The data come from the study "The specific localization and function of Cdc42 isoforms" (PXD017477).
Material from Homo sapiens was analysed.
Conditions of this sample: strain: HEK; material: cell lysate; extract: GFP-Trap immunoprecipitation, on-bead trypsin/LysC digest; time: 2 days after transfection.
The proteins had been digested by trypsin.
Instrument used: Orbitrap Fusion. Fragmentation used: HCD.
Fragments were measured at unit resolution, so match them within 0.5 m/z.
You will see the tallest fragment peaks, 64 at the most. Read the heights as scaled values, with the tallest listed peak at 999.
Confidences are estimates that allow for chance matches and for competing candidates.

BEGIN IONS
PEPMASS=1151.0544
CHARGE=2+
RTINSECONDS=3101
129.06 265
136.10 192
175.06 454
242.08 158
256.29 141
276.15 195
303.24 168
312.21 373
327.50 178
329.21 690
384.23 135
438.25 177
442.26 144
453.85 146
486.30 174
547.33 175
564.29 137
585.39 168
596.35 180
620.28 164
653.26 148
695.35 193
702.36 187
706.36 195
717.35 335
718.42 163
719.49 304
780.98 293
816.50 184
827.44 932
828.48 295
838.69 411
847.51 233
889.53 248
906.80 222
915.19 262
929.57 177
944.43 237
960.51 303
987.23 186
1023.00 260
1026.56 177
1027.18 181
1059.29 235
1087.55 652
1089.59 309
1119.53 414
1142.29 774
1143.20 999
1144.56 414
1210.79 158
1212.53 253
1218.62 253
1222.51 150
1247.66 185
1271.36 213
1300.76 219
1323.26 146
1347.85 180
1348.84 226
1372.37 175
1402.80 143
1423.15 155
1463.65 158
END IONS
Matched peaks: y1 +R 175.06, y3 +PG 329.21, y4 +I 442.26, y6 +FQ 717.35, y8 +NE 960.51, y9 +E 1089.59, y10 +E 1218.62, b2 +LQ 242.08, b10 1212.53, y3-NH3 312.21, b5-NH3 596.35, a5 585.39, prec-H2O^2 1142.29, y6 iso1 718.42
Match: LQANWNRAEEENEFQIPGR
Match confidence: 0.99
Theoretical neutral mass: 2300.0934 Da
Explained intensity: 27%
Bond coverage: 8 of 18
Source protein: Spartin (SPART, Q8N0X7)
Location: 335-353
Observed mass: 2300.094 Da
Residues whose order the peaks leave open: L1-Q2, A3-E9, N12-E13, F14-Q15, P17-G18